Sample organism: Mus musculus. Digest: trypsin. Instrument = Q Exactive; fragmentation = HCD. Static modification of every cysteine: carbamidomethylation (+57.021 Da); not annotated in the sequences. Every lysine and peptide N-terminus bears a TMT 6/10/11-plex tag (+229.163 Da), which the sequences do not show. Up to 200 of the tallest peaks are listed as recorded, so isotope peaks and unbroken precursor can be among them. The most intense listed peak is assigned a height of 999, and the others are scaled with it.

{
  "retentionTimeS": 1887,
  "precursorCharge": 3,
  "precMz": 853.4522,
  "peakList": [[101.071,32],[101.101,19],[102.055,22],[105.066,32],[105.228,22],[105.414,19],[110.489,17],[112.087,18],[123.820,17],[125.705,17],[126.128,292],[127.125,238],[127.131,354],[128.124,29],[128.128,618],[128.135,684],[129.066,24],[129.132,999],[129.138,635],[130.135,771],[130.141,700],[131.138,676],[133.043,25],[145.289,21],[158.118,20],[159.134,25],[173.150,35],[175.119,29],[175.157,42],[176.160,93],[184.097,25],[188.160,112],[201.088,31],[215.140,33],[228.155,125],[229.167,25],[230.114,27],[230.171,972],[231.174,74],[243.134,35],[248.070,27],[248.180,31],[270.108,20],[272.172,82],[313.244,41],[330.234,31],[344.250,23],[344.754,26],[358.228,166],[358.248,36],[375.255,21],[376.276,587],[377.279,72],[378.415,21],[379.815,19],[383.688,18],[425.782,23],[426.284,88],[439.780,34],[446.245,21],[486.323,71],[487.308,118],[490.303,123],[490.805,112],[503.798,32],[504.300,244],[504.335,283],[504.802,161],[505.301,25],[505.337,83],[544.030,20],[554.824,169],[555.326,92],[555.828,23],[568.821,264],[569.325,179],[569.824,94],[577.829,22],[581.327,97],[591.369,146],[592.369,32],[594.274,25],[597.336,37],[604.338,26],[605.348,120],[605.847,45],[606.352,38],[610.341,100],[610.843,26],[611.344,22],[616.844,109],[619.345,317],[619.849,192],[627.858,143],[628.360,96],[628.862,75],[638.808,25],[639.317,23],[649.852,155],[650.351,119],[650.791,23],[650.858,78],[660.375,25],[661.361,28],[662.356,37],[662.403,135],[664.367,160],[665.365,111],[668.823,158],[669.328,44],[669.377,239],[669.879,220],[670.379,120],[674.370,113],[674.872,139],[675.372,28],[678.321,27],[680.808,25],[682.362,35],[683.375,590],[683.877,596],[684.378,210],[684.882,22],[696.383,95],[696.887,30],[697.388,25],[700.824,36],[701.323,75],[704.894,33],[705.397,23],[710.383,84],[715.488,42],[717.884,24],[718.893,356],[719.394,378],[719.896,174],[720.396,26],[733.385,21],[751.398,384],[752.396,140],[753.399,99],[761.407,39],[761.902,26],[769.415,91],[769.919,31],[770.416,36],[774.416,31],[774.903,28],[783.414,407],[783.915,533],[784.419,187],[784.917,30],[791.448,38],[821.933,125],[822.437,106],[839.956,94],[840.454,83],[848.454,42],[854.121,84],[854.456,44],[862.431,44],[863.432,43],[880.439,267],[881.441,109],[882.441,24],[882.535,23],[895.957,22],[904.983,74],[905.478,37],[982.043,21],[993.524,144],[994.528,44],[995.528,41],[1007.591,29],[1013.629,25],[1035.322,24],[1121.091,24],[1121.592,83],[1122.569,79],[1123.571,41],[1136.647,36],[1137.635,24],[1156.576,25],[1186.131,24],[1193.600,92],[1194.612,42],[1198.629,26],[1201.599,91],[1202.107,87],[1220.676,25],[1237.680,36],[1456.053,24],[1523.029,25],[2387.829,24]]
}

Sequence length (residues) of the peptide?
Its length is 15 residues.

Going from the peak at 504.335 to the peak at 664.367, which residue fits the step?
Between the peaks lies a gap of 160.032, matching cysteine (C) with carbamidomethylation, for which the residue mass is 160.031.

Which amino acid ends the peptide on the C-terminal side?
K, that is, lysine.

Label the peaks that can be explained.
101.071	immonium Q
102.055	immonium E
126.128	reporter
127.125	reporter
127.131	reporter
128.124	reporter
128.128	reporter
128.135	reporter
129.132	reporter
129.138	reporter
130.135	reporter
130.141	reporter
131.138	reporter
133.043	immonium C(cam)
201.088	int(AE)
215.140	int(EL-CO)
230.114	int(TQ)
230.171	whole tag
231.174	whole tag iso1
243.134	int(EL)
248.070	int(SC)
330.234	a1
358.228	b1
358.248	b2^2
376.276	y1
377.279	y1 iso1
439.780	b3^2
486.323	y2-H2O
487.308	y2-NH3
504.300	b4^2
504.335	y2
504.802	b4^2 iso1
505.301	b4^2 iso2
505.337	y2 iso1
568.821	b5^2
569.325	b5^2 iso1
569.824	b5^2 iso2
610.341	b6-H2O^2
610.843	b6-H2O^2 iso1
611.344	b6-H2O^2 iso2
619.345	b6^2
619.849	b6^2 iso1
664.367	y3
665.365	y3 iso1
674.370	b7-H2O^2
674.872	b7-H2O^2 iso1
675.372	b7-H2O^2 iso2
683.375	b7^2
683.877	b7^2 iso1
684.378	b7^2 iso2
684.882	b7^2 iso3
710.383	b8-NH3^2
715.488	b2
718.893	b8^2
719.394	b8^2 iso1
719.896	b8^2 iso2
720.396	b8^2 iso3
733.385	y4-H2O
751.398	y4
752.396	y4 iso1
753.399	y4 iso2
774.416	b9-H2O^2
774.903	b9-NH3^2
783.414	b9^2
783.915	b9^2 iso1
784.419	b9^2 iso2
784.917	b9^2 iso3
839.956	b10^2
840.454	b10^2 iso1
862.431	y5-H2O
863.432	y5-H2O iso1
880.439	y5
881.441	y5 iso1
882.441	y5 iso2
895.957	b11-NH3^2
993.524	y6
994.528	y6 iso1
995.528	y6 iso2
1007.591	b4
1122.569	y7
1123.571	y7 iso1
1136.647	b5
1193.600	y8
1194.612	y8 iso1
1237.680	b6

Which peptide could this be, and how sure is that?
QKYEETQAELESCQK
Confidence in the match: near certain